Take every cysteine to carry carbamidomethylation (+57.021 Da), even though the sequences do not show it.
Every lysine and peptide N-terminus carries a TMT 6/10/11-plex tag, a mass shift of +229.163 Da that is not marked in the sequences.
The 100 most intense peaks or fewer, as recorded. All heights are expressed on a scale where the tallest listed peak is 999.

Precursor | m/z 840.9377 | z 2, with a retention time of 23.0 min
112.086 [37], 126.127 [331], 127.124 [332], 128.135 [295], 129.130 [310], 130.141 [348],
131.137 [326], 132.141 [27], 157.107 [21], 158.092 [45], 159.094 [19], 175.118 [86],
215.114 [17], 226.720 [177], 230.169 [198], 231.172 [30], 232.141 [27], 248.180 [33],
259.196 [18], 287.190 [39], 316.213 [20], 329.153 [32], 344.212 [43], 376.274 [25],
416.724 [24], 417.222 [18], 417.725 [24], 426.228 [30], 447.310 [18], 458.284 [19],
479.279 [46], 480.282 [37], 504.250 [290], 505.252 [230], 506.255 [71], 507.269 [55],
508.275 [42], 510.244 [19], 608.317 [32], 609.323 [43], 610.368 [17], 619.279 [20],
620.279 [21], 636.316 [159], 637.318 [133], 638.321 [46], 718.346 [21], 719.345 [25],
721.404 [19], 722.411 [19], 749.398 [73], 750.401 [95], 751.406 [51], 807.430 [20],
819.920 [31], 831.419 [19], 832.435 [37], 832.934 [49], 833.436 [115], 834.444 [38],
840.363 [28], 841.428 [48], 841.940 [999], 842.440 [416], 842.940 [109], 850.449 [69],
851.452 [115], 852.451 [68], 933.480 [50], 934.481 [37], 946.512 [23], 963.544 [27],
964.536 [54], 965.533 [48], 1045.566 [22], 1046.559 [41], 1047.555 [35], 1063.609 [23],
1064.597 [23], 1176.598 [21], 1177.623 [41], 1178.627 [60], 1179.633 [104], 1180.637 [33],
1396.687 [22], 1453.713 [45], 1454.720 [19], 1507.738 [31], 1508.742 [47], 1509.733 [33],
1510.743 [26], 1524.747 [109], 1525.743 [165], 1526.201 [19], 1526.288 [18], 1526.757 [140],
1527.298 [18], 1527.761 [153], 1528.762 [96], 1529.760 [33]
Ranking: {"GGYEITIVDASNGR": "99%"}
Mods: only the fixed ones; Molecular formula: C69[13C]4H118N19[15N]O25; Calculated mass: 1679.8682 Da; Precursor error: -4.3 ppm; Matched intensity: 45%; Cleavages seen: 11 of 13; Observed mass: 1679.861 Da
Peak assignments:
130.14,reporter ion
127.12,reporter ion
126.13,reporter ion
131.14,reporter ion
129.13,reporter ion
128.14,reporter ion
504.25,y5
230.17,whole tag
636.32,b4
637.32,b4 13C
175.12,y1
749.40,b5
850.45,b6
507.27,b3
832.93,p-NH3 2+ 13C
479.28,a3
638.32,b4 13C2
158.09,y1-NH3
344.21,b2
1177.62,b9
287.19,b1
832.44,p-NH3 2+
112.09,immonium R-NH3
608.32,a4
329.15,y3-NH3
231.17,whole tag 13C
232.14,y2
132.14,reporter ion 13C
963.54,b7
1045.57,y10
157.11,y1-H2O
718.35,y7
619.28,y6
316.21,a2
721.40,a5
831.42,y8
259.20,a1
215.11,y2-NH3

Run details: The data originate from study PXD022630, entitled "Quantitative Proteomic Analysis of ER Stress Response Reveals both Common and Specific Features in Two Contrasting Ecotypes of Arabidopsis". Sample organism: Arabidopsis thaliana. Digestion protease: trypsin. Acquisition details: instrument Q Exactive, fragmentation HCD.